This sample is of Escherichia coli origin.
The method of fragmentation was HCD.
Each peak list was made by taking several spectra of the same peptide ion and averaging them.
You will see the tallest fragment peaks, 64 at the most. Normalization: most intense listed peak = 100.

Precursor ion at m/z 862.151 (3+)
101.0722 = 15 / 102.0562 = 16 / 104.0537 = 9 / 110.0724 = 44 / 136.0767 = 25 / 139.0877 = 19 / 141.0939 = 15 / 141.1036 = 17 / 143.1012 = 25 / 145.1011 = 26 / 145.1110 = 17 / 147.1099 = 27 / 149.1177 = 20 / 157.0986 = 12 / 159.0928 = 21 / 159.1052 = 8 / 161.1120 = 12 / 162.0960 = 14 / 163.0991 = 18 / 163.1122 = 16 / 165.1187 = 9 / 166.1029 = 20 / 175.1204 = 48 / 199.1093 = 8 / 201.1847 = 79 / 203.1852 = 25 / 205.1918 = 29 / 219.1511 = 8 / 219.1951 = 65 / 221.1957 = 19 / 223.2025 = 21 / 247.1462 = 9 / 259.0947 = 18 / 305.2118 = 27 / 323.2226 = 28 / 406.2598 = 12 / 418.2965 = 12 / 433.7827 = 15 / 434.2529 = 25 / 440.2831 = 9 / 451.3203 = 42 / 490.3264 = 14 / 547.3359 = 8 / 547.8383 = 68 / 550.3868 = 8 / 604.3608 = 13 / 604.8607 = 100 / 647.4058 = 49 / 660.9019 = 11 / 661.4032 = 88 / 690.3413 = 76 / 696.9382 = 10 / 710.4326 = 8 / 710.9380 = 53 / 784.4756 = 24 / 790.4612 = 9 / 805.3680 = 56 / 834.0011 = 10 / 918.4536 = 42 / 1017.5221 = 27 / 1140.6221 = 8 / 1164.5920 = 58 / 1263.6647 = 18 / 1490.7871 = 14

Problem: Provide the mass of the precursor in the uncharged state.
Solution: 2583.431 Da = 3 × (m/z − 1.00728).

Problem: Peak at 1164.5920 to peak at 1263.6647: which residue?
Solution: Here the gap is 99.0727, a match for valine (V) with its residue mass of 99.0684.

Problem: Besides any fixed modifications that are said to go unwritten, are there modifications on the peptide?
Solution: Yes. The peptide carries the following: an iTRAQ 8-plex tag on the N-terminus, an iTRAQ 8-plex tag on K2, deamidation on N11 and carbamidomethylation on C12.

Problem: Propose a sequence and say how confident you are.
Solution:
#1 (itraq8)-EK(itraq8)LDNLVFVIN(deam)C(cam)NLQR - firm, 98%

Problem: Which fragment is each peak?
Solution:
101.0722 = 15 Q immonium / 102.0562 = 16 E immonium / 104.0537 = 9 none / 110.0724 = 44 none / 136.0767 = 25 none / 139.0877 = 19 none / 141.0939 = 15 none / 141.1036 = 17 none / 143.1012 = 25 none / 145.1011 = 26 none / 145.1110 = 17 none / 147.1099 = 27 none / 149.1177 = 20 none / 157.0986 = 12 none / 159.0928 = 21 none / 159.1052 = 8 none / 161.1120 = 12 none / 162.0960 = 14 none / 163.0991 = 18 none / 163.1122 = 16 none / 165.1187 = 9 none / 166.1029 = 20 none / 175.1204 = 48 y1 / 199.1093 = 8 none / 201.1847 = 79 none / 203.1852 = 25 none / 205.1918 = 29 none / 219.1511 = 8 internal VF-CO / 219.1951 = 65 none / 221.1957 = 19 none / 223.2025 = 21 none / 247.1462 = 9 internal VF / 259.0947 = 18 none / 305.2118 = 27 whole tag / 323.2226 = 28 none / 406.2598 = 12 a1 / 418.2965 = 12 none / 433.7827 = 15 b2^2 / 434.2529 = 25 b1 / 440.2831 = 9 none / 451.3203 = 42 none / 490.3264 = 14 b3^2 / 547.3359 = 8 none / 547.8383 = 68 b4^2 / 550.3868 = 8 none / 604.3608 = 13 none / 604.8607 = 100 b5^2 / 647.4058 = 49 none / 660.9019 = 11 none / 661.4032 = 88 b6^2 / 690.3413 = 76 y5 / 696.9382 = 10 none / 710.4326 = 8 none / 710.9380 = 53 b7^2 / 784.4756 = 24 b8^2 / 790.4612 = 9 none / 805.3680 = 56 y6 / 834.0011 = 10 b9^2 / 918.4536 = 42 y7 / 1017.5221 = 27 y8 / 1140.6221 = 8 none / 1164.5920 = 58 y9 / 1263.6647 = 18 y10 / 1490.7871 = 14 y12

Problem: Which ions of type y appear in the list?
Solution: y1, y5, y6, y7, y8, y9, y10 and y12.

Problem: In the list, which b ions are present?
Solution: b1, b2, b3, b4, b5, b6, b7, b8 and b9.

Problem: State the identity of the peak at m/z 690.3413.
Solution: m/z 690.3413 = y5; the last 5 residues (CNLQR), charge 1+.